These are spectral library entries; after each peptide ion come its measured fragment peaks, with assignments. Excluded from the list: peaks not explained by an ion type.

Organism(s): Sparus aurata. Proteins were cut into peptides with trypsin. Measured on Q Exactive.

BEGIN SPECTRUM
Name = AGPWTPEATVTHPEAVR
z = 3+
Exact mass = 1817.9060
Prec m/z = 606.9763
No. | m/z | INTENSITY | ion
1 | 127.09 | 8.5 | internal GP-CO
2 | 155.08 | 12.5 | internal GP
3 | 159.09 | 19.2 | immonium W
4 | 171.11 | 5.8 | internal AV
5 | 175.12 | 15.9 | y1+
6 | 199.11 | 27.6 | internal TP
7 | 226.12 | 9.0 | b3+
8 | 227.10 | 37.1 | internal PE
9 | 256.14 | 39.6 | internal PW-CO
10 | 284.14 | 36.1 | internal PW
11 | 286.16 | 4.5 | y5++
12 | 298.14 | 29.5 | internal PEA
13 | 328.15 | 5.6 | internal TPE
14 | 338.18 | 5.8 | internal VTH
15 | 341.16 | 10.6 | internal GPW
16 | 345.22 | 16.6 | y3+
17 | 367.18 | 11.7 | internal PWT-H2O
18 | 385.19 | 8.6 | internal PWT
19 | 397.21 | 5.1 | internal PEAV
20 | 399.19 | 12.5 | internal TPEA
21 | 442.21 | 4.5 | internal GPWT
22 | 474.27 | 4.2 | y4+
23 | 495.23 | 9.2 | b5-H2O+
24 | 505.27 | 5.7 | y9++
25 | 513.25 | 5.1 | b5+
26 | 540.79 | 15.6 | y10++
27 | 554.29 | 5.7 | y5-NH3+
28 | 571.32 | 100.0 | y5+
29 | 605.31 | 7.9 | y11++
30 | 644.83 | 5.6 | y12-H2O++
31 | 653.84 | 55.2 | y12++
32 | 695.36 | 4.6 | y13-H2O++
33 | 704.36 | 15.7 | y13++
34 | 708.38 | 42.7 | y6+
35 | 809.42 | 74.4 | y7+
36 | 908.49 | 32.3 | y8+
37 | 1009.54 | 26.4 | y9+
38 | 1080.58 | 34.6 | y10+
39 | 1209.62 | 13.3 | y11+
40 | 1306.67 | 7.7 | y12+
END SPECTRUM
Conf.: high, 99%

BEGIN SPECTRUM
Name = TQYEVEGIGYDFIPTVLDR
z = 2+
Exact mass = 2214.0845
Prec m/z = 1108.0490
No. | m/z | INTENSITY | ion
1 | 175.12 | 24.0 | y1+
2 | 230.11 | 43.3 | b2+
3 | 286.14 | 5.5 | internal VEG
4 | 293.11 | 16.4 | internal YE
5 | 392.18 | 13.9 | internal YEV
6 | 393.18 | 10.2 | b3+
7 | 403.23 | 13.4 | y3+
8 | 421.17 | 7.7 | internal QYE
9 | 504.21 | 7.2 | b4-H2O+
10 | 522.22 | 12.6 | b4+
11 | 683.37 | 7.7 | y6-NH3+
12 | 700.40 | 100.0 | y6+
13 | 813.48 | 9.6 | y7+
14 | 960.55 | 29.3 | y8+
15 | 1075.58 | 13.3 | y9+
16 | 1238.64 | 16.1 | y10+
17 | 1295.66 | 83.4 | y11+
18 | 1408.75 | 14.0 | y12+
19 | 1465.77 | 39.4 | y13+
20 | 1594.81 | 27.8 | y14+
21 | 1693.88 | 11.2 | y15+
END SPECTRUM
Conf.: high, 99%